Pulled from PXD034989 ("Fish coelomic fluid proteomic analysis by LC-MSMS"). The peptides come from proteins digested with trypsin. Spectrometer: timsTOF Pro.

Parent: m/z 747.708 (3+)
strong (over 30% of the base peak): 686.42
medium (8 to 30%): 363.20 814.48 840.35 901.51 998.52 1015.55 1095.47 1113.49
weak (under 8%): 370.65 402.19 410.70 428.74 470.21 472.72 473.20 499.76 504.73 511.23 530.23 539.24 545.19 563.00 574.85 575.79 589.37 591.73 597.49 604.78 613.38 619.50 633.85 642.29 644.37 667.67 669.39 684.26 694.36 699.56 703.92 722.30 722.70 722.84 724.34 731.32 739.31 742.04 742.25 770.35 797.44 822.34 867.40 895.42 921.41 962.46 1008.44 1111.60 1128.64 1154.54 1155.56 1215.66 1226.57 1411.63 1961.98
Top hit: HPLM(ox)DETVSSINSQPLITSR (prob. 0.99)
Mods: oxidation on M4
Formula: C94H157N27O34S
Calculated monoisotopic mass: 2240.1107 Da
Share of listed intensity explained: 73%
Bond coverage: 11 of 19
Residues the ladder does not order: H1-E6, T18-R20
Peak labels: y3+ = 363.20; b8++ = 470.21; internal-PLM(ox)D = 473.20; y9-NH3++ = 499.76; b9-H2O++ = 504.73; y5+ = 589.37; b11-H2O++ = 604.78; y6-NH3+ = 669.39; y6+ = 686.42; b6+ = 739.31; parent-NH3+++ = 742.04; y7-NH3+ = 797.44; y7+ = 814.48; b7-H2O+ = 822.34; b7+ = 840.35; y8+ = 901.51; b8-H2O+ = 921.41; b9-CH4SO+ = 962.46; y9-NH3+ = 998.52; b9-H2O+ = 1008.44; y9+ = 1015.55; b10-H2O+ = 1095.47; y10-NH3+ = 1111.60; b10+ = 1113.49; y10+ = 1128.64; y11+ = 1215.66; b11+ = 1226.57; b18-H2O+ = 1961.98